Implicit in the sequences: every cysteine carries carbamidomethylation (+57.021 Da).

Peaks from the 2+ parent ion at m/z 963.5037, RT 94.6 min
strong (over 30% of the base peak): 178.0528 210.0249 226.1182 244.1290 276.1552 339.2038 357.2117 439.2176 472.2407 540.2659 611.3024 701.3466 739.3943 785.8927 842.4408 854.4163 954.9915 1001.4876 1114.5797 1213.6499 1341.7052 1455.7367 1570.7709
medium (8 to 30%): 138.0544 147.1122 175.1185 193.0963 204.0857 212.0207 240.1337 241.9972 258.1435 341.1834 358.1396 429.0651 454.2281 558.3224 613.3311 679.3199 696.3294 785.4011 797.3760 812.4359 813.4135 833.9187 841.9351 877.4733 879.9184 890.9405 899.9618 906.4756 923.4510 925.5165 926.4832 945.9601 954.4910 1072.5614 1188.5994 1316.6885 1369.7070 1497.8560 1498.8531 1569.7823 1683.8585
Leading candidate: DKLNNQVLFDKATYEK, 99%
Molecular formula: C86H136N22O28; From protein: Small ribosomal subunit protein eS25 (RpS25, P48588); Taxon: Drosophila melanogaster; Neutral mass: 1924.993 Da; Order taken from the database: D1-K2
Annotation: 954.9915 [precursor-NH3++], 1114.5797 [y9+], 1455.7367 [y12+], 1213.6499 [y10+], 739.3943 [y6+], 1001.4876 [y8+], 540.2659 [y4+], 854.4163 [y7+], 226.1182 [b2-H2O+], 339.2038 [b3-H2O+], 357.2117 [b3+], 439.2176 [y3+], 244.1290 [b2+], 611.3024 [y5+], 1341.7052 [y11+], 276.1552 [y2+], 147.1122 [y1+], 1569.7823 [y13+], 954.4910 [precursor-H2O++], 1369.7070 [b12-NH3+], 841.9351 [y14++], 1072.5614 [b9+], 258.1435 [y2-H2O+], 812.4359 [b7+], 696.3294 [b6-NH3+], 785.4011 [y13++], 925.5165 [b8+], 454.2281 [b4-NH3+]

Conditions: Species: Drosophila melanogaster. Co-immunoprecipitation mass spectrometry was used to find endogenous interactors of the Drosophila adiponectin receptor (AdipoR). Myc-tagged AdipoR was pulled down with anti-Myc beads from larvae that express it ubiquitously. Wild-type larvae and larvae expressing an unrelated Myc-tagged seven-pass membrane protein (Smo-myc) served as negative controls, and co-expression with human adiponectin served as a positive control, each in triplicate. Recorded for this sample: material: whole larvae lysate; extract: anti-Myc immunoprecipitation. Protein cleavage by trypsin. The instrument in this experiment was Q Exactive.